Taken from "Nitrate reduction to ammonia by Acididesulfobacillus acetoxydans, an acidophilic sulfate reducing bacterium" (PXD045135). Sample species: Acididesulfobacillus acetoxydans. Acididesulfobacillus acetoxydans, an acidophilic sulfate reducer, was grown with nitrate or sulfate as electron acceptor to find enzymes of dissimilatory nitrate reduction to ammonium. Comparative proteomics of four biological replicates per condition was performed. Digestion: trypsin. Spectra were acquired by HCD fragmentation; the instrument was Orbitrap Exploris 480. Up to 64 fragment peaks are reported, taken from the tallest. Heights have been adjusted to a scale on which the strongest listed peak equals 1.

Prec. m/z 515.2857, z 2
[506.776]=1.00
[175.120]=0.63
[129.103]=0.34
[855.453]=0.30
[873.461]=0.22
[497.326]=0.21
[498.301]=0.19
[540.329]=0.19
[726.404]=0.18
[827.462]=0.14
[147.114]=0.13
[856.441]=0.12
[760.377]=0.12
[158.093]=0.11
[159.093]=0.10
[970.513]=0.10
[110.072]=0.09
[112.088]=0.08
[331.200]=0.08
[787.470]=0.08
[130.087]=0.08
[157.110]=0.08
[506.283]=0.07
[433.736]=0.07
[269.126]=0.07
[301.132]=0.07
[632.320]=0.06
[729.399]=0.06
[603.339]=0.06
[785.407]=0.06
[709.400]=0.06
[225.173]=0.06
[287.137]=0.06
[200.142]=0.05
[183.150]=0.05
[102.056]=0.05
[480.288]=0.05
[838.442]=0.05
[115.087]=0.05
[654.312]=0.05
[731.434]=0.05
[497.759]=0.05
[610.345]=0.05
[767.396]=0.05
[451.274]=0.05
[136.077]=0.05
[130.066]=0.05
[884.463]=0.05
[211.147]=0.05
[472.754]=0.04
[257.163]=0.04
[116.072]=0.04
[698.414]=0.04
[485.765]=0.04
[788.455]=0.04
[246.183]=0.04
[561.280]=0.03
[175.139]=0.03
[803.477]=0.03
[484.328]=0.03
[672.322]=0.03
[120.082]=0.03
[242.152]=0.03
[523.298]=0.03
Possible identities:
1) RIQAAWER (99%)
PTMs: none
Molecular formula: C45H72N16O12
Theoretical neutral mass: 1028.5516 Da
Error: +5.1 ppm
Share of listed intensity explained: 56%
Cleavages seen: 7 of 7
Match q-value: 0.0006
Species: Acididesulfobacillus acetoxydans
Precursor neutral mass: 1028.557 Da
Matched peaks:
102.06,imm. E
112.09,imm. R-17
157.11,y1-18
158.09,y1-17
159.09,imm. W
175.12,y1
242.15,internal IQ
287.14,y2-17
506.28,p-18^2
506.78,p-17^2
523.30,b5-17
540.33,b5
561.28,y4
632.32,y5
698.41,a6
726.40,b6
760.38,y6
827.46,a7
855.45,b7
856.44,y7-17
873.46,y7
Probable second peptide in the scan: EGLKEDIVK/2 at m/z 515.80, with y1 147.11, y2 246.18, y5 603.34, b6 672.32, y6 731.43, b7 785.41